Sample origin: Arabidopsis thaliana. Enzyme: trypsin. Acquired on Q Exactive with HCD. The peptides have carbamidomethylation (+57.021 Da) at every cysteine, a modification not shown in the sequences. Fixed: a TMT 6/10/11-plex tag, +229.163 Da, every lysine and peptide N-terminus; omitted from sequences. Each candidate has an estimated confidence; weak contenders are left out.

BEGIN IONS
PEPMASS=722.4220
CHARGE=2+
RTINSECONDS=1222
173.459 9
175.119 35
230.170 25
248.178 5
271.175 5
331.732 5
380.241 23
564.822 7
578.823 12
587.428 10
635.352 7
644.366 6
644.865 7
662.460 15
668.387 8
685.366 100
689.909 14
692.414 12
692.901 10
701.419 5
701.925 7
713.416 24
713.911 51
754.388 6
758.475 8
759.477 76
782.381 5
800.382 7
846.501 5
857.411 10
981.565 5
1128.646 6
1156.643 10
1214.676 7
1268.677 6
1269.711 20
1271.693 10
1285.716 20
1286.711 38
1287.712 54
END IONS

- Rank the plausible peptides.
  KGN[Deamidated]SYFLR (confidence 99%)

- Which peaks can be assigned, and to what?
  * 175.119 = y1
* 230.170 = intact tag
* 271.175 = y2-NH3
* 578.823 = b6 2+
* 587.428 = b1
* 685.366 = y5
* 713.416 = precursor-H2O 2+
* 713.911 = precursor-NH3 2+
* 759.477 = b3
* 782.381 = y6-H2O
* 800.382 = y6
* 846.501 = b4
* 857.411 = y7
* 1128.646 = a6
* 1156.643 = b6
* 1269.711 = b7

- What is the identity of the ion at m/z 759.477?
  The signal at m/z 759.477 is annotated b3: the first 3 residues (KGN), charge 1+.

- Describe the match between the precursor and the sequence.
  Error in ppm: +0.5 (calculated m/z 722.4216).

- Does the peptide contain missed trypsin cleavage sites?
  1 missed, following K1.

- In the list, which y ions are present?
  y1, y5, y6 and y7.